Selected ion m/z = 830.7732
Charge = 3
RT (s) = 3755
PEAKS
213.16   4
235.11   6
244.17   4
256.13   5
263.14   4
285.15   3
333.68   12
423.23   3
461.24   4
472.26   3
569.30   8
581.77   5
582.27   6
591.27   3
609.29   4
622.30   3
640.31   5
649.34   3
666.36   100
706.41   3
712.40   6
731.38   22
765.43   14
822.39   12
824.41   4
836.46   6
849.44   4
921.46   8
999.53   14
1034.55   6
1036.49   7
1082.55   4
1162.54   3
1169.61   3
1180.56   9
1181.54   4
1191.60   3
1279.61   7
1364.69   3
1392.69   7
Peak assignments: 213.16 b(2), 235.11 YA internal, 263.14 VY internal, 285.15 y(5)++, 333.68 y(6)++, 472.26 y(4), 569.30 y(5), 609.29 PPEVAD internal, 649.34 y(6)-NH3, 666.36 y(6), 706.41 b(7), 765.43 y(7), 836.46 y(8), 999.53 y(9), 1034.55 b(11), 1392.69 b(15)
Assignment: VLPPEVADGGVVDSGVYAVPPPAER (prob. 0.90)
Chemical formula: C112H176N28O36
Monoisotopic mass: 2489.2802 Da
Error: +7.0 ppm
From protein: Breast cancer anti-estrogen resistance protein 1 (BCAR1, P56945)
Protein positions: 394-418
Organism: Homo sapiens
Measured neutral mass: 2489.298 Da

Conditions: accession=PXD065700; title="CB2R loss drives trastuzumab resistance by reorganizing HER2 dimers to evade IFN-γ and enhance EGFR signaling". The sample derives from Homo sapiens. Conditions of this sample: strain: HEK293T; material: cells; genotype: wild type. Digest: trypsin. MS instrument: Q Exactive | fragmentation: HCD.